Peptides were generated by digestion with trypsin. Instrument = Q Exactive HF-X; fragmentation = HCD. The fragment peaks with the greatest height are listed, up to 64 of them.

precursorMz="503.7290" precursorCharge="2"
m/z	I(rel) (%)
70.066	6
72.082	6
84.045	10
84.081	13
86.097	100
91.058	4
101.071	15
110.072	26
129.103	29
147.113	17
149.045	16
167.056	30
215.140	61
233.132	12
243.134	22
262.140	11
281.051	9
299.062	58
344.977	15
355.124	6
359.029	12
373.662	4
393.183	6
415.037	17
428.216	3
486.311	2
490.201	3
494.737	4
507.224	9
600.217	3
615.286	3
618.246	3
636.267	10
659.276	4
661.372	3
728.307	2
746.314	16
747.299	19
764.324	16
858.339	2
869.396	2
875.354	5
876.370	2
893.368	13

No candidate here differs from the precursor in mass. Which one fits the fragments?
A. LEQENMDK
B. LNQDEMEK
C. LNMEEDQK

Selected: A, LEQENMDK.

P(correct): 99%
Ions assigned:
84.045 imm. E-H2O
84.081 imm. K-NH3
86.097 imm. L/I
101.071 imm. Q
129.103 y1-H2O
147.113 y1
215.140 a2
243.134 b2
262.140 y2
373.662 y6-H2O²⁺
393.183 y3
490.201 y4-NH3
507.224 y4
636.267 y5
746.314 y6-H2O
747.299 y6-NH3
764.324 y6
875.354 y7-H2O
893.368 y7